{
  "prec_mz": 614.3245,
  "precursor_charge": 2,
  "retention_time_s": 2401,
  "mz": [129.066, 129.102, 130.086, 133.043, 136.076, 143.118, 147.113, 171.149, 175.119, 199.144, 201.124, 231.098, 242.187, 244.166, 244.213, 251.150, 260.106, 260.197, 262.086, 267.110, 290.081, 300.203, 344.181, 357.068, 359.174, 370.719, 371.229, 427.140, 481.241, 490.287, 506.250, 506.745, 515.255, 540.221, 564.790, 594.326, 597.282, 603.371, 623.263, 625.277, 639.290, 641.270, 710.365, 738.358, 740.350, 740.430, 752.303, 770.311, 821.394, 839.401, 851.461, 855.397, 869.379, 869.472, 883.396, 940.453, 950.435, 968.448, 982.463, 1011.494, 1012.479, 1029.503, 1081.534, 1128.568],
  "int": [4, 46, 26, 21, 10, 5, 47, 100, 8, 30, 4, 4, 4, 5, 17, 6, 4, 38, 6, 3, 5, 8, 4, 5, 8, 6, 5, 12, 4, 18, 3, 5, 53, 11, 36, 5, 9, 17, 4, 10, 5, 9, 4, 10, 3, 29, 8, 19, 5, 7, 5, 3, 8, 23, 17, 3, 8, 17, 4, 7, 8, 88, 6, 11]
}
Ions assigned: 147.113 y_1+ +K; 260.197 y_2+ +L; 490.287 y_4+ +TE; 603.371 y_5+ +L; 740.430 y_6+ +H; 370.719 y_6++; 869.472 y_7+ +E; 1029.503 y_8+ +C[+57.0215]; 515.255 y_8++; 1128.568 y_9+ +V; 564.790 y_9++; 199.144 b_2+ +VV; 359.174 b_3+ +C[+57.0215]; 625.277 b_5+ +EH; 738.358 b_6+ +L; 839.401 b_7+ +T; 968.448 b_8+ +E; 1081.534 b_9+ +L; 129.102 y_1-H2O+; 130.086 y_1-NH3+; 242.187 y_2-H2O+; 371.229 y_3-H2O+; 851.461 y_7-H2O+; 1011.494 y_8-H2O+; 1012.479 y_8-NH3+; 506.250 y_8-H2O++; 506.745 y_8-NH3++; 821.394 b_7-H2O+; 950.435 b_8-H2O+; 171.149 a_2+; 597.282 a_5+; 710.365 a_6+; 940.453 a_8+; 231.098 int(TE); 251.150 int(HL); 260.106 int(VC[+57.0215]); 262.086 int(C[+57.0215]E-CO); 267.110 int(EH); 290.081 int(C[+57.0215]E); 344.181 int(LTE); 427.140 int(C[+57.0215]EH); 481.241 int(EHLT); 540.221 int(C[+57.0215]EHL); 133.043 imm C(cam)
Best match: VVC[+57.0215]EHLTELK
Confidence: 0.99
Precursor error: +1.3 ppm
Share of listed intensity explained: 84%
Bonds covered: 9 of 9
Protein: Aminopeptidase (EHI_008380, C4M0L4)
Neutral mass: 1226.634 Da

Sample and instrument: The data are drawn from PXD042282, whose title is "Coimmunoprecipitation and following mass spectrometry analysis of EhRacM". The sample was obtained from Entamoeba histolytica HM-1:IMSS. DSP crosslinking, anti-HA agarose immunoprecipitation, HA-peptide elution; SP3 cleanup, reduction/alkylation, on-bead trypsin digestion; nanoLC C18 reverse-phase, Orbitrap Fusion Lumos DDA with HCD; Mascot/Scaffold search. The sample: strain: HM-1:IMSS; material: trophozoites; genotype: HA-EhRacM overexpression; treatment: DSP crosslinking; medium: BIS medium; extract: anti-HA co-immunoprecipitation eluate. Enzyme: trypsin. The instrument in this experiment was Orbitrap Fusion Lumos.